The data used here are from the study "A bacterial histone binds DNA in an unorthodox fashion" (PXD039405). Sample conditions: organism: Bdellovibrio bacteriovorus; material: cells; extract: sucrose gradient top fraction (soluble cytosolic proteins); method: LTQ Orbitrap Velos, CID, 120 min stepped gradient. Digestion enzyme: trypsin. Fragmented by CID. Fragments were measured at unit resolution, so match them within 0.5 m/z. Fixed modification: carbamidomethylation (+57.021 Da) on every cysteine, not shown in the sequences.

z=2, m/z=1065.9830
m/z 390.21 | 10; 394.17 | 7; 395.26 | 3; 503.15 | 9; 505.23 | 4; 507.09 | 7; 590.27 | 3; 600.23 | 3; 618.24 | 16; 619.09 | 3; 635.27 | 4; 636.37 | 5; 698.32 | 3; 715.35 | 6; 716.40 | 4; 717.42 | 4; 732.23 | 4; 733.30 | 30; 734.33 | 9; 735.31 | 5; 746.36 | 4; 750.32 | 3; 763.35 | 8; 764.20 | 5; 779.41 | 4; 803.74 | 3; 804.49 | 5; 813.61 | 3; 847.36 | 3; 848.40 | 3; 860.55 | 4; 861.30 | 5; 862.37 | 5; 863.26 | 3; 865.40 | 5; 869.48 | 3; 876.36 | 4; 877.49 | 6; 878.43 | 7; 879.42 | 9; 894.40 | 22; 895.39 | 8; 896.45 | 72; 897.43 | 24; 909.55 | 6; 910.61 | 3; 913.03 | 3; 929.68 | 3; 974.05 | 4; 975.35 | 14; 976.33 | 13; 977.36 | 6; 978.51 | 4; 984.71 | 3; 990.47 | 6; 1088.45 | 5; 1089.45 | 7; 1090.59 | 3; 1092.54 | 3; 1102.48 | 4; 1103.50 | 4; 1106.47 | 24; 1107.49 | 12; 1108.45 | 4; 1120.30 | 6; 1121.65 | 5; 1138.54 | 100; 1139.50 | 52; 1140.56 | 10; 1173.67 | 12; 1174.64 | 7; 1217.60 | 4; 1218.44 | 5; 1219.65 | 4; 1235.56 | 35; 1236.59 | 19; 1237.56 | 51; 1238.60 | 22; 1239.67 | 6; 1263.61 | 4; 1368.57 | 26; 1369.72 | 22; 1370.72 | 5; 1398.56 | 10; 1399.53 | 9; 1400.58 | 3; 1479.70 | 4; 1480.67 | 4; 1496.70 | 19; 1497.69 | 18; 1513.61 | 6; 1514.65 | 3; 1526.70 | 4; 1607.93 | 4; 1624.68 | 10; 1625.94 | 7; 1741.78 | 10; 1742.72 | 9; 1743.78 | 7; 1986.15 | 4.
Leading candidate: DYDLQQMVLEYDDINEK
Posterior probability: 98%
Lower-ranked matches: none
Modified residues: none
Elemental formula: C92H139N21O35S
Mass error: +2.4 ppm
Explained intensity: 75%
Observed mass: 2129.951 Da
Residues the ladder does not order: D1-D3, N15-K17
Assignments:
y_3: 390.21
y_4: 503.15
y_6: 733.30
y_7: 896.45
y_9: 1138.54
y_10: 1237.56
y_11: 1368.57
y_12: 1496.70
y_13: 1624.68
y_14 2+: 869.48
b_3: 394.17
b_4: 507.09
b_5: 635.27
b_6: 763.35
b_7: 894.40
b_9: 1106.47
b_10: 1235.56
b_11: 1398.56
b_12: 1513.61
b_14: 1741.78
y_5-H2O: 600.23
y_6-H2O: 715.35
y_7-H2O: 878.43
y_7-NH3: 879.42
y_12-NH3: 1479.70
b_6-NH3: 746.36
b_7-H2O: 876.36
b_8-H2O: 975.35
b_9-H2O: 1088.45
b_9-NH3: 1089.45
b_10-H2O: 1217.60
b_10-NH3: 1218.44
b_5-NH3 or y_5: 618.24
y_6 13C: 734.33
b_7 13C: 895.39
y_7 13C: 897.43
b_9-NH3 13C: 1090.59
b_9 13C: 1107.49
y_9 13C: 1139.50
b_10 13C: 1236.59
y_10 13C: 1238.60
y_11 13C: 1369.72
b_11 13C: 1399.53
y_12-NH3 13C: 1480.67
y_12 13C: 1497.69
b_12 13C: 1514.65
b_14 13C: 1742.72